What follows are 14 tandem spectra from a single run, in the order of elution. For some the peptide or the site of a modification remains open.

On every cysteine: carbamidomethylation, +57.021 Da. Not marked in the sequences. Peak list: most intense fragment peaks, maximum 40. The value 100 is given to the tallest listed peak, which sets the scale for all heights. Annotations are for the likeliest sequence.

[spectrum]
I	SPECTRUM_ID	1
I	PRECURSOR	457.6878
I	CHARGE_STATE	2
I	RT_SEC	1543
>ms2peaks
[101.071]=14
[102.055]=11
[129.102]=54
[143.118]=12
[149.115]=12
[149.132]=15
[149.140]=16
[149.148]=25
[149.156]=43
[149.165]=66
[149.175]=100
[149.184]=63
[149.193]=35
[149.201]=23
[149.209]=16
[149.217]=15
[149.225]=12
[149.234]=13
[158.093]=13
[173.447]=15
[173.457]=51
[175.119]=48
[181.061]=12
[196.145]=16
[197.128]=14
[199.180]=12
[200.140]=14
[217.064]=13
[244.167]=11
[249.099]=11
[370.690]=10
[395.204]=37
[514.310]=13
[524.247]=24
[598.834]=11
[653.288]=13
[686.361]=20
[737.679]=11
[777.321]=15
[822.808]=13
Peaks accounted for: 175.119 -> y1; 395.204 -> y3; 524.247 -> y4; 653.288 -> y5; 158.093 -> y1-NH3; 102.055 -> immonium E
Interpretation: M[Oxidation]NEEGYR
Match confidence: 80%
Competing matches: none

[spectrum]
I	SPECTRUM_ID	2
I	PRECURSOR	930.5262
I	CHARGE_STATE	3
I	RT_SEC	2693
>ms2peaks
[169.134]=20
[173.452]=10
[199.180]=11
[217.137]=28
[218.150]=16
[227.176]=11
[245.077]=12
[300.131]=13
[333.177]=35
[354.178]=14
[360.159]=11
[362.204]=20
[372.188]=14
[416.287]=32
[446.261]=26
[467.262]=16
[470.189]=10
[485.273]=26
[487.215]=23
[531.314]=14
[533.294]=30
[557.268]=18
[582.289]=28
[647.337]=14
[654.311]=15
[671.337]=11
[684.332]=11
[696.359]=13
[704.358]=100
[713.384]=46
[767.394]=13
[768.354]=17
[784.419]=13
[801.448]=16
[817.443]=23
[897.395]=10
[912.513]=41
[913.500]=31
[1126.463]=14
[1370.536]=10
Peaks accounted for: none made
Interpretation: no reliable match
Several fragments fit a peptide of similar m/z: IMDEDENDEGEGYSQK/2 at m/z 929.87, with 360.159 -> b3; 362.204 -> y3; 582.289 -> y5; 768.354 -> y7; 897.395 -> y8; 1126.463 -> y10; 1370.536 -> y12

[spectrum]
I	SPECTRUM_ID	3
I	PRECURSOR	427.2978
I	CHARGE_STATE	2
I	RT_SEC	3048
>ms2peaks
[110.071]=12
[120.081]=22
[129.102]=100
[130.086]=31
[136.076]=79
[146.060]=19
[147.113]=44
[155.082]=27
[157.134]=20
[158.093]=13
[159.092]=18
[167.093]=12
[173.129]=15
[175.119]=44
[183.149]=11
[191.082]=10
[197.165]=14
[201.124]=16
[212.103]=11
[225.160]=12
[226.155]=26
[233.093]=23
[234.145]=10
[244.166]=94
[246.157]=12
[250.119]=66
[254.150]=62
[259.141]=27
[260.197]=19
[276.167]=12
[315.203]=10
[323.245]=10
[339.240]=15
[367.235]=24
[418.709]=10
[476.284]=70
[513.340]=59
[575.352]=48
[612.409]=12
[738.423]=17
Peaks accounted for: 129.102 -> y1-H2O; 513.340 -> y5; 147.113 -> y1; 130.086 -> y1-NH3; 260.197 -> y2; 225.160 -> b2-NH3; 612.409 -> y6; 323.245 -> b3-H2O
Interpretation: KLVPGVLK
Match confidence: 85%
Competing matches: none
PTMs: none
Bond coverage: 4 of 7

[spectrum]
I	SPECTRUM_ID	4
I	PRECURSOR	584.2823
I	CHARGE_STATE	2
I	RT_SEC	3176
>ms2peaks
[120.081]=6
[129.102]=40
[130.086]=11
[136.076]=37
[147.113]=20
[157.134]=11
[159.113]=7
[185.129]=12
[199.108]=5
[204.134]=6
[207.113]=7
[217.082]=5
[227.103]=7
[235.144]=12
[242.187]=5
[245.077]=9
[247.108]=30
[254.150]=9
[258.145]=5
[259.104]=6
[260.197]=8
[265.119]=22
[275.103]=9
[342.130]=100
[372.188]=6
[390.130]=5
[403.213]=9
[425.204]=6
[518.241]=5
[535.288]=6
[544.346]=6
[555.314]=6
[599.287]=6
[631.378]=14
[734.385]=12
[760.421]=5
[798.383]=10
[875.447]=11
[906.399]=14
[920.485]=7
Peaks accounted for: 129.102 -> y1-H2O; 136.076 -> immonium Y; 265.119 -> a2; 147.113 -> y1; 631.378 -> y6; 130.086 -> y1-NH3; 875.447 -> y8; 275.103 -> b2-H2O; 260.197 -> y2; 544.346 -> y5; 372.188 -> internal SGNL; 259.104 -> internal SGN; 760.421 -> y7; 242.187 -> y2-H2O; 390.130 -> b3-H2O
Interpretation: EYDESGNLIK
Match confidence: 98%
Competing matches: none
PTMs: none
Bond coverage: 6 of 9
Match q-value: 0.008
Taxon: Fusobacterium nucleatum

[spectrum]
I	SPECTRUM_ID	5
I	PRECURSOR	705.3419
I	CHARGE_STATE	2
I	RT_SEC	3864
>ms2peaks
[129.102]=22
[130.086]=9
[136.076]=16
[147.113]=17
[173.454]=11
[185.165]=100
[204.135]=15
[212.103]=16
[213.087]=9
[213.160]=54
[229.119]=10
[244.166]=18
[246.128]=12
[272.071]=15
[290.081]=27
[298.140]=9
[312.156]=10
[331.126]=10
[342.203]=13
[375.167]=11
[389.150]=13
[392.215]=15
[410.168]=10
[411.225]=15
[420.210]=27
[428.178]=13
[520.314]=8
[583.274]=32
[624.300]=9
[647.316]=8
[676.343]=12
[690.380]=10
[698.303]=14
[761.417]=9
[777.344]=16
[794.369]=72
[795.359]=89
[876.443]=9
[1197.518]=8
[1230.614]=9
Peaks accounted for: none made
Interpretation: unknown

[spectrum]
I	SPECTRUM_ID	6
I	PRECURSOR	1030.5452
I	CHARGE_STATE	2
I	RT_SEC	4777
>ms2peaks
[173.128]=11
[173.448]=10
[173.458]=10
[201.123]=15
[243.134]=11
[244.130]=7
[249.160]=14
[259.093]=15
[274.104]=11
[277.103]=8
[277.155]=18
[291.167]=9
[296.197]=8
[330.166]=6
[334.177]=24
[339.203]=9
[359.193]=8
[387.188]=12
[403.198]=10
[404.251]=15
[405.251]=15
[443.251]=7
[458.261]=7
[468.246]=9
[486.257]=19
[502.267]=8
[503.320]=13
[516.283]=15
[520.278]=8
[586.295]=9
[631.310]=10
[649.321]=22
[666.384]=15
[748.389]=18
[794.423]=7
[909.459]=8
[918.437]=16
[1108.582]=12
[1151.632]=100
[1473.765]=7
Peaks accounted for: none made
Interpretation: unknown

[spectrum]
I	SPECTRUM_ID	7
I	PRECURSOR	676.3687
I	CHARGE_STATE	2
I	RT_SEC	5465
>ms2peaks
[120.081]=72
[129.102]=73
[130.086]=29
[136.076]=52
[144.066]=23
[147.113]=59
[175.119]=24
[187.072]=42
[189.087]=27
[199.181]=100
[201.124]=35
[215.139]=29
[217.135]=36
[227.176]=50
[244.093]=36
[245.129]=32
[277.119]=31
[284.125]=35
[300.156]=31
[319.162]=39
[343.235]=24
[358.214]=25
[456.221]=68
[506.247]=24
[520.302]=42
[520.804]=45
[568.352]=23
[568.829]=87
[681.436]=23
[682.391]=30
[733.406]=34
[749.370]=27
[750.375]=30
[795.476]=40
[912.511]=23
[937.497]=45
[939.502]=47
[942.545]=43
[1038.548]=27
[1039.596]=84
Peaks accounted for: 568.829 -> y10++; 1039.596 -> y9; 129.102 -> y1-H2O; 120.081 -> immonium F; 456.221 -> y4; 147.113 -> y1; 520.804 -> y9++ 13C; 942.545 -> y8; 520.302 -> y9++; 795.476 -> y7; 319.162 -> y3; 682.391 -> y6; 130.086 -> y1-NH3; 358.214 -> internal PFL; 681.436 -> internal PPFLLL; 568.352 -> internal PPFLL
Interpretation: NTPPFLLLHGDK
Match confidence: 90%
Competing matches: none
PTMs: none
Bond coverage: 8 of 11
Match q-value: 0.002

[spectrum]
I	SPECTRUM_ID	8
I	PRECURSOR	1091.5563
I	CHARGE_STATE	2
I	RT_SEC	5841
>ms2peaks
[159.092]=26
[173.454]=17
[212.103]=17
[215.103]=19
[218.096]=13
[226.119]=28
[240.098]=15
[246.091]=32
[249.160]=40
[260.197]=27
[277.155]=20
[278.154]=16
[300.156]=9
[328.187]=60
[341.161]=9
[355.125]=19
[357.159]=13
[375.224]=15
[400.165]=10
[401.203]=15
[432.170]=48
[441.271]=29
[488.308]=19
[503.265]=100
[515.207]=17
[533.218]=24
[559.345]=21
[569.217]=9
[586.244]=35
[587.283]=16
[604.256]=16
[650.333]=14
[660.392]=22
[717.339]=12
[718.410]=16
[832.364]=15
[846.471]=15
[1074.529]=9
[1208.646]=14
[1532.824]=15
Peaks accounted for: none made
Interpretation: unassigned

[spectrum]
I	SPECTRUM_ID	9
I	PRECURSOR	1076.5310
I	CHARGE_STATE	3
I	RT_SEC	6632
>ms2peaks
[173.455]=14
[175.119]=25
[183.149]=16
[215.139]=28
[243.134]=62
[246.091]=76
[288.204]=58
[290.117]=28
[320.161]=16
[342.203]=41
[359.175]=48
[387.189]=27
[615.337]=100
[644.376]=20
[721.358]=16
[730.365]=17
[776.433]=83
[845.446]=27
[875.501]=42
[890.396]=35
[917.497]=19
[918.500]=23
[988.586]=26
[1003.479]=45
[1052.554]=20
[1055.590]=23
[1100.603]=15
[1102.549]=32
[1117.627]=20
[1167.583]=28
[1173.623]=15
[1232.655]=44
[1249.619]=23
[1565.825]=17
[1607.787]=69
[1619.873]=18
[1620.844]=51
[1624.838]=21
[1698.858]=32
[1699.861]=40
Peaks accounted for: none made
Interpretation: not identified

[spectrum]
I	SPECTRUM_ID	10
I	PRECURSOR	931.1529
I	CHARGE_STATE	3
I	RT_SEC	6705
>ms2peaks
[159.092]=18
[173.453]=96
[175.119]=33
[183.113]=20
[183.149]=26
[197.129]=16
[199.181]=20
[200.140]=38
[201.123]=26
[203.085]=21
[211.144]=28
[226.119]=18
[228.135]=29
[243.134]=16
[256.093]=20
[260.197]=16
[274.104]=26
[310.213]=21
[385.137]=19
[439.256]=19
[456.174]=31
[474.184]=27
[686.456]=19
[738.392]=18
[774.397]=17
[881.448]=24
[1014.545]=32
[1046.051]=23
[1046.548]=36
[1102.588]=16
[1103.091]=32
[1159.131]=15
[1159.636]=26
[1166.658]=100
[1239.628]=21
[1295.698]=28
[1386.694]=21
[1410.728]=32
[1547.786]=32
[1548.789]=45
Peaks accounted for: none made
Interpretation: none found

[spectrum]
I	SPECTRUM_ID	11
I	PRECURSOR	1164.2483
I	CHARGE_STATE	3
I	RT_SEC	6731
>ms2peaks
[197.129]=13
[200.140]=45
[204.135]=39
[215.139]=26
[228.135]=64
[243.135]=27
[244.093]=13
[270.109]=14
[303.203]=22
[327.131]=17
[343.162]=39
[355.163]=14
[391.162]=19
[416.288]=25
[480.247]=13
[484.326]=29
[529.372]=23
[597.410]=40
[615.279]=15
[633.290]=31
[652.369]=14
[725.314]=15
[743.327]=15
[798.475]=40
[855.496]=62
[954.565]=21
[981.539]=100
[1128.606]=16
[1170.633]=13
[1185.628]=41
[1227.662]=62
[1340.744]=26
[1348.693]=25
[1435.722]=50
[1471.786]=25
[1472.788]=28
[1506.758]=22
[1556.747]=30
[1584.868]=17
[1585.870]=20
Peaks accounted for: 228.135 -> b2; 200.140 -> a2; 343.162 -> b3; 480.247 -> y4
Interpretation: NLDFYIQSSEVPGPHIIANTNLTDEEIDFAK
Match confidence: 35%
Competing matches: none
Likely co-fragmented peptide: NLDENGVIM[Oxidation]VGSEVGPGDILVGK/2 at m/z 1164.59, with 204.135 -> y2; 303.203 -> y3; 416.288 -> y4; 529.372 -> y5; 798.475 -> y8; 855.496 -> y9; 954.565 -> y10; 1170.633 -> y12; 1227.662 -> y13

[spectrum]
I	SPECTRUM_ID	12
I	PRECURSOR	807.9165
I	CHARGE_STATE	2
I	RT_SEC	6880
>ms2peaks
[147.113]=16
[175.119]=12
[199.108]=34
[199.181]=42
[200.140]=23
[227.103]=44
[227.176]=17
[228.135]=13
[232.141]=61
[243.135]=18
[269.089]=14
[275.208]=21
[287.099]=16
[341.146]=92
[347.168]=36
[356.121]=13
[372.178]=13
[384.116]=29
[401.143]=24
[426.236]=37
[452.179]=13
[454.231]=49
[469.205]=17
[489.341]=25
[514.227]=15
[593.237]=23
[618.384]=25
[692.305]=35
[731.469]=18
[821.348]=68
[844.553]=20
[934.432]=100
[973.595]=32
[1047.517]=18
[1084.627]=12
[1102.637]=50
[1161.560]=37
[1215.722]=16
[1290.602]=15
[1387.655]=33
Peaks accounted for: none made
Interpretation: no reliable match

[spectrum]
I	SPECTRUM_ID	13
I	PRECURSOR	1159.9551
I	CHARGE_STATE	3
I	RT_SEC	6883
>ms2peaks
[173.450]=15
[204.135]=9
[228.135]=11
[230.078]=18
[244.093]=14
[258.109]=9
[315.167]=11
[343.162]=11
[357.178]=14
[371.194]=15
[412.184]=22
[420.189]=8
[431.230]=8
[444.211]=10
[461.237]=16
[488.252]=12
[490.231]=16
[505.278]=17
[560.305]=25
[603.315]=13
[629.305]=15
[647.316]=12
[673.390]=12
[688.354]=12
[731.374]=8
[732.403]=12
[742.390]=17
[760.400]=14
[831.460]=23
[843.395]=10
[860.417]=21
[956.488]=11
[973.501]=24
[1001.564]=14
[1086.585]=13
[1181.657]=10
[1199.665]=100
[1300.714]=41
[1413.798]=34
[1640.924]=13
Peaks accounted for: none made
Interpretation: unassigned

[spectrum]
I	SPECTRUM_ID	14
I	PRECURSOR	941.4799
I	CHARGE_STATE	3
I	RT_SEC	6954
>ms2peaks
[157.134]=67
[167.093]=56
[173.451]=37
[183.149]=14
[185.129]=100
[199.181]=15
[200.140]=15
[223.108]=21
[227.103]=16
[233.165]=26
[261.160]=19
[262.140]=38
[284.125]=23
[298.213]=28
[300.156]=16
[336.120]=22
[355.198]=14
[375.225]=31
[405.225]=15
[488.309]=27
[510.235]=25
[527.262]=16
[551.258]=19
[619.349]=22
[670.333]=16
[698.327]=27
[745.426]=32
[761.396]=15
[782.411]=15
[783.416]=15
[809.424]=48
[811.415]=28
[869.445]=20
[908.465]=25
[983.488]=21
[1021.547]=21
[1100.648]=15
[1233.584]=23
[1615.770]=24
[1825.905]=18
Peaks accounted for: none made
Interpretation: unknown

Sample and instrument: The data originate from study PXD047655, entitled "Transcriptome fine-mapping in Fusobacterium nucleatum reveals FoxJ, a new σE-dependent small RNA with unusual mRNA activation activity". Sample source (organism): Fusobacterium nucleatum subsp. nucleatum ATCC 23726. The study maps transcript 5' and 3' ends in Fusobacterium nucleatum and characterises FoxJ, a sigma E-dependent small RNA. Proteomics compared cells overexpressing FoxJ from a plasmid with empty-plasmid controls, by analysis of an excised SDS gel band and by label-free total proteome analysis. Sample details: strain: ATCC 23726; material: cells; genome: NZ_CP028109.1. Protease: trypsin. Mass spectrometer: Orbitrap Fusion. Fragmentation method: HCD.